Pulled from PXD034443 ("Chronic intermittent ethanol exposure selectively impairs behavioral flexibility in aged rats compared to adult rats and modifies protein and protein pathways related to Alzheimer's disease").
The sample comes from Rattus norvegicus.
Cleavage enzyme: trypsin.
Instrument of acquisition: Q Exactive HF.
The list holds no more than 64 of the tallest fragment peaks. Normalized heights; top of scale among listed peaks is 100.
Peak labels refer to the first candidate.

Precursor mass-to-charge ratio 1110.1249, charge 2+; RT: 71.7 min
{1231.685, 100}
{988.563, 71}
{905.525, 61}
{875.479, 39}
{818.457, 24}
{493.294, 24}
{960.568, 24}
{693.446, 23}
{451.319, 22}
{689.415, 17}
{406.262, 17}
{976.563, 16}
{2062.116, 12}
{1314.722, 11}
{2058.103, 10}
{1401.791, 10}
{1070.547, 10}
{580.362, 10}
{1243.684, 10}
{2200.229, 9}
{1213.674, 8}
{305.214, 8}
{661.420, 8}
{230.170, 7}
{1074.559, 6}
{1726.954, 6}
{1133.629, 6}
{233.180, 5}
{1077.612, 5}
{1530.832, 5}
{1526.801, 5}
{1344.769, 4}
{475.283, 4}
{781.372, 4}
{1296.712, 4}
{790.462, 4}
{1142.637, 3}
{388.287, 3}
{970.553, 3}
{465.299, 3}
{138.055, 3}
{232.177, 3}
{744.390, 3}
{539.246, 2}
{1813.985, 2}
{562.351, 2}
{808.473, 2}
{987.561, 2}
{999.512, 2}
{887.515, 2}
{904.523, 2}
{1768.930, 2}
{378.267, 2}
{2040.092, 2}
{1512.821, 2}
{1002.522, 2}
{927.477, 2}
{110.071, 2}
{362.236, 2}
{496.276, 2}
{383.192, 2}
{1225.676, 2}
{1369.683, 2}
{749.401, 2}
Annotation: 451.319 = y(1); 580.362 = y(2); 693.446 = y(3); 808.473 = y(4); 905.525 = y(5); 976.563 = y(6); 1077.612 = y(7); 1231.685 = y(9); 1344.769 = y(10); 1401.791 = y(11); 1530.832 = y(12); 1726.954 = y(14); 1813.985 = y(15); 406.262 = b(1); 493.294 = b(2); 689.415 = b(4); 818.457 = b(5); 875.479 = b(6); 988.563 = b(7); 1142.637 = b(9); 1243.684 = b(10); 1314.722 = b(11); 1526.801 = b(13); 1768.930 = b(15); 790.462 = y(4)-H2O; 887.515 = y(5)-H2O; 1213.674 = y(9)-H2O; 1512.821 = y(12)-H2O; 475.283 = b(2)-H2O; 970.553 = b(7)-H2O; 1225.676 = b(10)-H2O; 1296.712 = b(11)-H2O; 378.267 = a(1); 465.299 = a(2); 562.351 = a(3); 661.420 = a(4); 960.568 = a(7); 383.192 = internal PVEG; 496.276 = internal PVEGL; 539.246 = internal PGTAPD; 305.214 = whole tag
Best match: (+304.21)-TSPVEGLPGTAPDLEK(+304.21) (very high)
Modified residues: a TMTpro tag on the N-terminus and a TMTpro tag on K16
Theoretical neutral mass: 2218.2342 Da
Share of listed intensity explained: 85%
From protein: Plasma membrane calcium-transporting ATPase 2 (Atp2b2, P11506)
Position in protein: 62-77
Organism: Rattus norvegicus